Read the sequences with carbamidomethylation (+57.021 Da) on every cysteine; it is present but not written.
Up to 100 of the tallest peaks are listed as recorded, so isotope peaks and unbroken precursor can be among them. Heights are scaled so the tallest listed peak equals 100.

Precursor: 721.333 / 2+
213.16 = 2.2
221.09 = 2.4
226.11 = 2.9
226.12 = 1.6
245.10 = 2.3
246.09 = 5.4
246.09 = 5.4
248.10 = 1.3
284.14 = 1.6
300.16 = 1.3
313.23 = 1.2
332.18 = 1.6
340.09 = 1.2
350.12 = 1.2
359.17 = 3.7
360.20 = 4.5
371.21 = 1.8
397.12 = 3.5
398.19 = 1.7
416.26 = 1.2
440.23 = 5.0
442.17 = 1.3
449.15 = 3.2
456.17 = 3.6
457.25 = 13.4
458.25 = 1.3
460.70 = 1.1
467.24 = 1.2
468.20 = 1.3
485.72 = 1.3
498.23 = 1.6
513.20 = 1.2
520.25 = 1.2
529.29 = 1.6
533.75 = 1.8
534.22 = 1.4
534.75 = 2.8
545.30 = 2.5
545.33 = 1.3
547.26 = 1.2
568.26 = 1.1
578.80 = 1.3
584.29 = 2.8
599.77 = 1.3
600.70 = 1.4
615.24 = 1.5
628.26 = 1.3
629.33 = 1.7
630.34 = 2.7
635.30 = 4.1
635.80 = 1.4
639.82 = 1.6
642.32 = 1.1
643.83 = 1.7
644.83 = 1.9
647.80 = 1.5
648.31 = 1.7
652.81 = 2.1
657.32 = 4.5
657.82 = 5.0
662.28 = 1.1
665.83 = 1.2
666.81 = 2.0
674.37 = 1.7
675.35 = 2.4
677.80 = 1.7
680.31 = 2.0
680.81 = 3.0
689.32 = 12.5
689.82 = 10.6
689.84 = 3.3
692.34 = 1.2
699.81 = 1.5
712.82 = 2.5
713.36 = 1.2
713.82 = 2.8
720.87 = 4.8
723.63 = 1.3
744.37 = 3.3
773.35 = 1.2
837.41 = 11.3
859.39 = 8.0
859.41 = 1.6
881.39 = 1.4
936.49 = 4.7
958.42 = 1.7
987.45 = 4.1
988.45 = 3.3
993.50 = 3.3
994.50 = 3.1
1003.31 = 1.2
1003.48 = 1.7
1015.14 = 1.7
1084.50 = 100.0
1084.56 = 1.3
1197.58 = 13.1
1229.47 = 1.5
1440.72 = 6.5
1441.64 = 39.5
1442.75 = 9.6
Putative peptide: M(+15.99)PGM(+15.99)GVYEEQIR, 90%
Mods: oxidation on M1 and oxidation on M4
Formula: C60H96N16O21S2
Intensity explained: 25%
Bond coverage: 6 of 11
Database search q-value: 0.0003
Source protein: Methyl-accepting chemotaxis protein (CCNA_00543, A0A0H3C4X3)
Position in protein: 139-150
Species: Caulobacter vibrioides
Residues whose order the peaks leave open: P2-M4, Y7-E8, Q10-R12
Interpreted peaks: 416.26 = y3; 545.30 = y4; 837.41 = y6; 936.49 = y7; 993.50 = y8; 647.80 = y11^2; 449.15 = b4; 657.32 = y5-NH3; 442.17 = b5-CH4SO; 689.32 = precursor-CH4SO^2; 712.82 = precursor-NH3^2; 1441.64 = precursor; 648.31 = y11^2 13C; 689.82 = precursor-CH4SO^2 13C; 994.50 = y8 13C

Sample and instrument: The sample was prepared from Caulobacter vibrioides NA1000. Sample conditions: strain: NA1000; material: whole cells. The peptides come from proteins digested with trypsin. MS used: timsTOF Pro.